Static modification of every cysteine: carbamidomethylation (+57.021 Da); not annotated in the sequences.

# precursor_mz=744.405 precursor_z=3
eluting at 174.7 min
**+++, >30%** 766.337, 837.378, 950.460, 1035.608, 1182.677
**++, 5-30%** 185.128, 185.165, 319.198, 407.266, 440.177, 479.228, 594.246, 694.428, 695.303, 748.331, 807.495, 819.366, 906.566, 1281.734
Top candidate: VPLPVSTLVEFVIAATDCTAK
Match confidence: 99%
Alternatives: nothing close
Calculated monoisotopic mass: 2230.1919 Da
Bonds covered: 11 of 20
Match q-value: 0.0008
Precursor neutral mass: 2230.193 Da
Fragment ions: y3 at 319.198, y4 at 479.228, y6 at 695.303, y7 at 766.337, y8 at 837.378, y9 at 950.460, b4 at 407.266, b8 at 807.495, b9 at 906.566, b10 at 1035.608, b11 at 1182.677, b12 at 1281.734, y7-H2O at 748.331, y8-H2O at 819.366, internal IA at 185.128

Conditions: The sample was digested using trypsin. The experiment used Q Exactive Plus as its mass spectrometer.